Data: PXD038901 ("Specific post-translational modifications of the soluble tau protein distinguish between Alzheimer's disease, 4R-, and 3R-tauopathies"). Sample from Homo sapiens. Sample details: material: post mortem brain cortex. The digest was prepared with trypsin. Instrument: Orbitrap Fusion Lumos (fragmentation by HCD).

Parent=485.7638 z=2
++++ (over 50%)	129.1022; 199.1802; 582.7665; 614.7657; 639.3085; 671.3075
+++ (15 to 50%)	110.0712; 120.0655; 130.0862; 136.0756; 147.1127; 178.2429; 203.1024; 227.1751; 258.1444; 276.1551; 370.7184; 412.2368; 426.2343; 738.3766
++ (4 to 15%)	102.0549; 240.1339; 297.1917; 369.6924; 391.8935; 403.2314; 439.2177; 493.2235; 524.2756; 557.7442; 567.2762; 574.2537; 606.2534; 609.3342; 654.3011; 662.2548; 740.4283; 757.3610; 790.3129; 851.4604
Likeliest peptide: TEHKLEIT
Estimated probability: 90%
PTMs: none
Elemental formula: C42H71N11O15
Error: -0.1 ppm
Bonds covered: 4 of 7
Cleavage: one end was not made by the enzyme
Fragment ions:
102.0549,y1-H2O
110.0712,H immonium
120.0655,y1
203.1024,a2
369.6924,b6^2
370.7184,y6^2
426.2343,b7^2
609.3342,b5
738.3766,b6
740.4283,y6
851.4604,b7